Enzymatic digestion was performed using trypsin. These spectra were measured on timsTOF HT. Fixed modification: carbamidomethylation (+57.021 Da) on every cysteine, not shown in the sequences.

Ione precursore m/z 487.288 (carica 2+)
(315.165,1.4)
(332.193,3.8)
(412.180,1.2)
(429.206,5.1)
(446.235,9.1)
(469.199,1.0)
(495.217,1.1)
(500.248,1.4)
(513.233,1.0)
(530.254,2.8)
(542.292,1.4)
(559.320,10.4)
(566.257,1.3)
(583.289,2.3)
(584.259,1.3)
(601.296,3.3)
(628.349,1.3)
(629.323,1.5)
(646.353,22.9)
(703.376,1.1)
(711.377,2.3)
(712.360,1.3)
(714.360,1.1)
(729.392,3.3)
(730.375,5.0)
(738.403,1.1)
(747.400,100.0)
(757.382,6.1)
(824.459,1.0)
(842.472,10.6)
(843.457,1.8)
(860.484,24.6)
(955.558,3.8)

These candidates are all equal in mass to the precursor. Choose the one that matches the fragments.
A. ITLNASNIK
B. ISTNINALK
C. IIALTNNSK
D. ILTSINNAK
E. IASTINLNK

ILTSINNAK, listed as D. Number of matched b and y ions: 2 for A, 1 for B, 2 for C, 6 for D and 1 for E.

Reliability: high
Labelled peaks:
| m/z | ion |
|---|---|
| 332.193 | y3 +NAK |
| 446.235 | y4 +N |
| 559.320 | y5 +I |
| 646.353 | y6 +S |
| 747.400 | y7 +T |
| 860.484 | y8 +L |
| 315.165 | y3-NH3 |
| 429.206 | y4-NH3 |
| 542.292 | y5-NH3 |
| 629.323 | y6-NH3 |
| 729.392 | y7-H2O |
| 730.375 | y7-NH3 |
| 842.472 | y8-H2O |
| 843.457 | y8-NH3 |